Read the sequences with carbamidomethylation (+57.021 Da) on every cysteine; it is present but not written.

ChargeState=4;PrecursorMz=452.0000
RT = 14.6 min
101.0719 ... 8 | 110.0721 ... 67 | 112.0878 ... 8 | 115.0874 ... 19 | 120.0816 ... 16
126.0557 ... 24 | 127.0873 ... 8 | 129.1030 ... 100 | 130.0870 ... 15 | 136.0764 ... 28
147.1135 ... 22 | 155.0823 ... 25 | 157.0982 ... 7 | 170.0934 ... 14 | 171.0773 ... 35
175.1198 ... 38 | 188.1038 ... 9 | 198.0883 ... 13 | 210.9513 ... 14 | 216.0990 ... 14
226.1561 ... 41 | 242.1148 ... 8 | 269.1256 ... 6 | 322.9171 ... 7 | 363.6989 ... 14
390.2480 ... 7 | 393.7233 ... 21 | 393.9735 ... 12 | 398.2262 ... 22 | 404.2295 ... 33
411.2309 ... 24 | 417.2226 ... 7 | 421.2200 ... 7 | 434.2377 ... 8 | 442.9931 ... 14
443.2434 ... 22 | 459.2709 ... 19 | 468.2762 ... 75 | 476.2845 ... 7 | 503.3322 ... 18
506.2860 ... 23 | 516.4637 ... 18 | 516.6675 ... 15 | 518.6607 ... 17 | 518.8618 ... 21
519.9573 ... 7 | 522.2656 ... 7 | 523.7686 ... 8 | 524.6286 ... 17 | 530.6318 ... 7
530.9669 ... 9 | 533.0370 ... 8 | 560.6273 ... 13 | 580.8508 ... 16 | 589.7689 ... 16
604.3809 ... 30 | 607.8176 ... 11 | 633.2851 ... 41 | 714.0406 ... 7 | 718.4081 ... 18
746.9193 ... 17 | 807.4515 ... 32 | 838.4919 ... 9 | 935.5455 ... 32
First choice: QSPGSTSPKPPHTLSRK
ID confidence: 99%
Formula: C77H129N25O25 | Theoretical neutral mass: 1803.9591 Da | Precursor mass error: +6.5 ppm | Backbone bonds with an ion: 10 of 16 | From protein: Ribosomal RNA-processing protein 8 (RRP8, O43159) | Protein positions: 170-186 | Organism: Homo sapiens | Neutral mass: 1803.971 Da
Peak assignments: 147.1135 [y1] | 390.2480 [y3] | 503.3322 [y4] | 604.3809 [y5] | 838.4919 [y7] | 935.5455 [y8] | 468.2762 [y8^2+] | 580.8508 [y10^2+] | 718.4081 [y13^2+] | 746.9193 [y14^2+] | 530.6318 [y15^3+] | 398.2262 [y15^4+] | 216.0990 [b2] | 129.1030 [y1-H2O] | 130.0870 [y1-NH3] | 459.2709 [y8-H2O^2+] | 198.0883 [b2-H2O] | 523.7686 [b11-H2O^2+] | 101.0719 [a1] | 188.1038 [a2] | 242.1148 [int. SPG] | 110.0721 [H immonium] | 112.0878 [R-NH3 immonium] | 530.9669 [y15^3+ isotope]

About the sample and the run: The sample analysed here came from Homo sapiens. Conditions of this sample: strain: HEK293; material: cells; fraction: 11. The digesting enzyme was trypsin. The peptide ions were fragmented by HCD.